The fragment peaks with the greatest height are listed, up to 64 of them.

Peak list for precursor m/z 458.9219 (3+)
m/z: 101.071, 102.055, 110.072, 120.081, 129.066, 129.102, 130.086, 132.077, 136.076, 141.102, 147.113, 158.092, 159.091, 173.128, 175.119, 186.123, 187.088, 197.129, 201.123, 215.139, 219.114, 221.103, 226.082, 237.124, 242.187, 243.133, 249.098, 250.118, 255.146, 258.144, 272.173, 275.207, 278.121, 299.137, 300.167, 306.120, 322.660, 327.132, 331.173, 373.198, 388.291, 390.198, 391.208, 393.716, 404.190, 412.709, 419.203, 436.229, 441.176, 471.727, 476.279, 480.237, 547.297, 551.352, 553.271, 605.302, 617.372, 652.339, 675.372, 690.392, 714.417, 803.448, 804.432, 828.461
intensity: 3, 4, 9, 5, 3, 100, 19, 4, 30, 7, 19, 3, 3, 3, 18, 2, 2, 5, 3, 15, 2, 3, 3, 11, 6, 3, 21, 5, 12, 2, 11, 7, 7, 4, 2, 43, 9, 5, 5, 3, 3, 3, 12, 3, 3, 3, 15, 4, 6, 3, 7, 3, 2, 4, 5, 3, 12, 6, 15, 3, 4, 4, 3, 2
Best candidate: HE(-h2o)GLKNYYLKK
Chance of being right: 0.90
Chemical formula: C65H99N17O16
Matched intensity: 60%
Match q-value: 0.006
Measured neutral mass: 1373.744 Da
Residues whose order the peaks leave open: H1-E2
Peaks accounted for:
129.102	y(1)-H2O
306.120	b(3)
136.076	Imm-Y
249.098	b(2)
147.113	y(1)
130.086	y(1)-NH3
419.203	b(4)
391.208	a(4)
322.660	b(6)-NH3²⁺
110.072	Imm-H
278.121	a(3)
275.207	y(2)
441.176	int(NYY)
331.173	b(6)²⁺
551.352	y(4)
714.417	y(5)
388.291	y(3)
221.103	a(2)
412.709	b(7)²⁺
404.190	b(7)-NH3²⁺
547.297	b(5)
828.461	y(6)

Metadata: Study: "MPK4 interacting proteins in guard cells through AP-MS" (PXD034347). The analysed material came from Arabidopsis thaliana. Recorded for this sample: treatment: bait: anti-FLAG immunoprecipitation; extract: anti-FLAG immunoprecipitate. The proteins underwent trypsin digestion. MS/MS on Q Exactive, fragmentation by HCD.